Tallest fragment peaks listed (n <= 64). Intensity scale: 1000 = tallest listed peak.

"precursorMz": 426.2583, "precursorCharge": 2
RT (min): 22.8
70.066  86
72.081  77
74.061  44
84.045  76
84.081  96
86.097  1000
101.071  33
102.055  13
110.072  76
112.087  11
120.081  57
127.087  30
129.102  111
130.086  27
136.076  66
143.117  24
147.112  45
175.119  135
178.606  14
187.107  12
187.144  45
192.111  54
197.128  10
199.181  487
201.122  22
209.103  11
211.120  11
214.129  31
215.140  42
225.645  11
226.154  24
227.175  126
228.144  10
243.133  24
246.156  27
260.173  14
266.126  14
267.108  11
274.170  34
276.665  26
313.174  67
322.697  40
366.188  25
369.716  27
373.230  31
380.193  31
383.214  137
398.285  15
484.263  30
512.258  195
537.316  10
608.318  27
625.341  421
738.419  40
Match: LIIEHAR
Certainty: very high
Modifications: none
Chemical formula: C38H66N12O10
Calculated mass: 850.5025 Da
Error: -0.5 ppm
Share of listed intensity explained: 73%
Bond coverage: 6 of 6
Protein match: RRM domain-containing protein (DPMN_096810, A0A9D4L936)
Position in protein: 68-74
Organism: Dreissena polymorpha
Neutral mass: 850.502 Da
Ions assigned: 84.05 imm(E-H2O), 86.10 imm(L/I), 102.06 imm(E), 110.07 imm(H), 112.09 imm(R-NH3), 175.12 y1, 199.18 a2, 209.10 internal-HA, 215.14 internal-IE-CO, 227.18 b2, 228.14 y2-H2O, 243.13 internal-IE, 246.16 y2, 267.11 internal-EH, 313.17 y5^2, 366.19 y3-NH3, 369.72 y6^2, 380.19 internal-IEH, 383.21 y3, 512.26 y4, 608.32 y5-NH3, 625.34 y5, 738.42 y6

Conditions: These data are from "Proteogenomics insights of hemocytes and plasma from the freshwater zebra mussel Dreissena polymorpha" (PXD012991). Organism(s): Dreissena polymorpha. Digested with trypsin. Data acquired on Q Exactive.